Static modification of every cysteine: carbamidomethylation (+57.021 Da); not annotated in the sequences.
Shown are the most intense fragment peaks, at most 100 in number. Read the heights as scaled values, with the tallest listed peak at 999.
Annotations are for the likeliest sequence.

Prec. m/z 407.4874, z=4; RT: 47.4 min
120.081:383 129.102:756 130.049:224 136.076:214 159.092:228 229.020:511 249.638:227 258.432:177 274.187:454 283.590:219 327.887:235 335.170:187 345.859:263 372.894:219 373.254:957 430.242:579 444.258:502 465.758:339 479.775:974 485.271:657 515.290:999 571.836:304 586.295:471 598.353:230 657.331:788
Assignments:
515.290: y_10²⁺
479.775: y_9²⁺
373.254: y_3
485.271: b_4
444.258: y_8²⁺
274.187: y_2
571.836: y_11²⁺
598.353: b_5
Likeliest peptide: KNLELAAVRGSDVRV
P(correct): 0.90
Molecular formula: C69H123N23O22
Error: -0.5 ppm
Intensity explained: 46%
Bond coverage: 6 of 14
Source protein: Enoyl-[acyl-carrier-protein] reductase, mitochondrial (MECR, Q9BV79)
Organism: Homo sapiens

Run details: Sample: Homo sapiens. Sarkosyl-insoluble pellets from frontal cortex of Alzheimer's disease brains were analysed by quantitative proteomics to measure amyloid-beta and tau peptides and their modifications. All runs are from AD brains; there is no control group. Sample details: material: frontal cortex; clinical group: Alzheimer's disease. Cleavage enzyme: Lys-N. Instrument used: Orbitrap Eclipse. Fragmentation used: HCD.